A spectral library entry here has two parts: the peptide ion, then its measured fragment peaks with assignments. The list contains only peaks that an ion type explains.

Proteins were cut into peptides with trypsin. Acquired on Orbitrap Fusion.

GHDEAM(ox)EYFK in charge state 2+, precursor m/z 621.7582
120.081 16 imm F
129.102 99 y1-H2O
130.085 13 y1-NH3
136.076 25 imm Y
147.112 37 y1
167.093 22 a2
195.087 100 b2
294.181 21 y2
310.116 22 b3
568.283 37 y4-H2O
589.760 49 p-CH4SO++
593.250 18 y9++
612.760 12 p-H2O++
786.274 13 b7
933.408 21 y7
949.330 13 b8
984.432 39 y8-CH4SO
1048.426 42 y8
Confidence: 99%

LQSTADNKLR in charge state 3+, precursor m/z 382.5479
145.097 14 internal TA-CO
161.091 22 internal ST-CO
171.075 28 internal ST-H2O
173.091 7 internal TA
175.118 53 y1
189.086 20 internal ST
225.123 19 b2-NH3
242.149 22 b2
257.160 16 y4-NH3++
265.674 38 y4++
288.202 36 y2
323.187 17 y5++
358.706 43 y6++
400.224 10 y7-H2O++
409.230 44 y7++
416.297 23 y3
443.740 13 y8-H2O++
452.746 67 y8++
507.771 47 y9-H2O++
508.263 79 y9-NH3++
513.313 15 y4-NH3
530.340 63 y4
628.342 17 y5-NH3
645.367 76 y5
699.373 12 y6-NH3
716.404 100 y6
817.449 26 y7
904.484 10 y8
Confidence: 99%

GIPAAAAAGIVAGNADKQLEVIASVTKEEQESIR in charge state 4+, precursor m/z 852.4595
171.112 3 b2
175.118 2 y1
240.133 12 internal PAA
311.171 10 internal PAAA
382.207 8 internal PAAAA
410.240 2 b5
453.245 7 internal PAAAAA
560.284 2 y9++
623.351 6 b8
632.333 2 y5
653.337 2 y11++
688.852 2 y12++
689.355 2 y12++ isotope
745.393 3 y13++
761.385 3 y6
793.446 2 b10
809.934 52 y32++++
810.184 100 y32++++ isotope
810.435 100 y32++++ 2nd isotope
815.419 2 y22+++
839.101 4 y23+++
859.449 3 y15++
872.128 6 y24+++
872.461 11 y24+++ isotope
890.422 7 y7
909.821 4 y25+++
915.990 2 y16++
928.828 16 y26+++
952.507 17 y27+++
976.187 14 y28+++
976.521 29 y28+++ isotope
980.020 2 y17++
999.864 15 y29+++
1018.520 5 y8
1023.546 25 y30+++
1047.226 11 y31+++
1079.576 18 y32+++
1101.577 2 y19++
1119.561 9 y9
1137.102 2 y20++
1194.104 2 y21++
1222.631 11 y22++
1258.150 9 y23++
1305.665 4 y11
1307.680 8 y24++
1376.700 4 y12
1392.737 3 y26++
1428.253 2 y27++
Confidence: 99%

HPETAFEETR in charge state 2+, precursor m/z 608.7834
175.118 3 y1
199.107 3 internal PE-CO
227.102 5 internal PE
235.118 23 b2
276.166 16 y2
328.149 2 internal PET
346.150 10 b3-H2O
364.162 1 b3
399.188 1 internal PETA
405.209 3 y3
447.197 1 b4-H2O
531.248 7 y9-H2O++
534.251 2 y4
540.253 32 y9++
599.778 100 p-H2O++
681.319 5 y5
752.355 5 y6
794.345 1 b7-H2O
853.402 21 y7
923.384 6 b8-H2O
941.397 3 b8
964.437 2 y8-H2O
982.444 21 y8
1079.497 25 y9
Confidence: 99%

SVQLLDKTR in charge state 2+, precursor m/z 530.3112
159.113 100 a2
175.119 11 y1
187.107 41 b2
200.139 15 internal VQ-CO
214.154 6 internal QL-CO
228.134 5 internal VQ
242.150 8 internal QL
276.166 9 y2
315.166 59 b3
316.689 2 y5++
373.231 8 y6++
404.262 40 y3
410.240 3 b4-H2O
428.255 73 b4
428.750 97 y7-NH3++
437.261 62 y7++
470.262 2 internal QLLD
486.796 15 y8++
502.263 4 y4-NH3
519.289 49 y4
521.304 8 p-H2O++
521.801 15 p-NH3++
541.336 4 b5
632.373 76 y5
656.363 2 b6
745.455 85 y6
855.501 7 y7-H2O
856.490 27 y7-NH3
873.513 71 y7
Confidence: 99%